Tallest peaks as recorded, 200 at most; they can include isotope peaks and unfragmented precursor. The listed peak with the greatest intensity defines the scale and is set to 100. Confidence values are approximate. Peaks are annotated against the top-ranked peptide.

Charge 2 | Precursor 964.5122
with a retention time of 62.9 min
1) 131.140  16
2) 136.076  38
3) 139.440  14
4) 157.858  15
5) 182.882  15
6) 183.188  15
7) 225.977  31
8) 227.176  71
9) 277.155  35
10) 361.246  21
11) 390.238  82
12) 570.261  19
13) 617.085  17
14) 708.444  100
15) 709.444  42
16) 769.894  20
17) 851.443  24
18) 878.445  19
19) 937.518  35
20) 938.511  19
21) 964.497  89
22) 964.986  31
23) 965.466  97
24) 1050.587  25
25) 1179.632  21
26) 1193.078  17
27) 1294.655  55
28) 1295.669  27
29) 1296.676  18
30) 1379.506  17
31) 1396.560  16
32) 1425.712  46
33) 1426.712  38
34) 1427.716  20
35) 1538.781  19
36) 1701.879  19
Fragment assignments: y3 at 361.246, y6 at 708.444, y8 at 937.518, y9 at 1050.587, y10 at 1179.632, y11 at 1294.655, y12 at 1425.712, y13 at 1538.781, y13²⁺ at 769.894, y14 at 1701.879, y14²⁺ at 851.443, b2 at 227.176, b3 at 390.238, b7 at 878.445, internal LY at 277.155, Imm-Y at 136.076, y6+i at 709.444, y11+i at 1295.669, y11+2i at 1296.676, y12+i at 1426.712, y12+2i at 1427.716
First choice: ILYLMDEINDPHLTIK (0.99)
PTMs: none
Precursor error: -1.4 ppm
Matched intensity: 65%
Cleavages seen: 9 of 15
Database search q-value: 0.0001
Protein: Cytochrome c oxidase subunit 2 (COII, C7S7A9)
Position in protein: 83-98
Organism: Scophthalmus maximus
Observed mass: 1927.010 Da
Order taken from the database: N9-D10, P11-L13, T14-K16

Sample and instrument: The analysed material came from Scophthalmus maximus. Recorded for this sample: material: liver lipid droplets; time: 48 hours post-injection; treatment: PBS injection (control). Digestion was done with trypsin. Instrument and fragmentation method: Q Exactive HF, HCD.